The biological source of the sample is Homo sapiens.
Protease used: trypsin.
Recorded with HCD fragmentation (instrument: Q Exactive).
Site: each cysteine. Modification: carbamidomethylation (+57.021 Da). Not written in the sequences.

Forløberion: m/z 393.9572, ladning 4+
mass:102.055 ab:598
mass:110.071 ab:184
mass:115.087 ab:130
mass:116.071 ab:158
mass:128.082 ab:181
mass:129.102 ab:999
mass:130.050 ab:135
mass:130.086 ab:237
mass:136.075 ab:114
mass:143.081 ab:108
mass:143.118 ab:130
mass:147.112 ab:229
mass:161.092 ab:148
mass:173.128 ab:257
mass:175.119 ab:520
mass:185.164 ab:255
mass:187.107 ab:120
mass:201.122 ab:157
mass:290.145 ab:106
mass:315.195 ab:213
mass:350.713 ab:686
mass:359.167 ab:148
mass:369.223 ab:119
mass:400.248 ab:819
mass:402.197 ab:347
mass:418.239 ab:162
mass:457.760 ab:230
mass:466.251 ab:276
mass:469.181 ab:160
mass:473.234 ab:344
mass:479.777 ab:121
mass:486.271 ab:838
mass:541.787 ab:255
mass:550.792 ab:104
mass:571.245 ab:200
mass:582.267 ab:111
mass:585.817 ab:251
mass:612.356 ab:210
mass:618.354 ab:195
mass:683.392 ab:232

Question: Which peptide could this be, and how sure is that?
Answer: KASDAEGDVAALNRR [0.99]

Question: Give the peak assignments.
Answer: 102.055 is E immonium | 115.087 is internal AA-CO | 143.081 is internal AA | 175.119 is y1 | 315.195 is y5^2 | 350.713 is y6^2 | 400.248 is y7^2 | 402.197 is b4 | 457.760 is y8^2 | 473.234 is b5 | 486.271 is y9^2 | 541.787 is y10-H2O^2 | 550.792 is y10^2 | 612.356 is y5-NH3 | 683.392 is y6-NH3

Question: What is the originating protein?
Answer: Isoform 2 of Tropomyosin alpha-4 chain (TPM4, P67936-2), residues 77 to 91.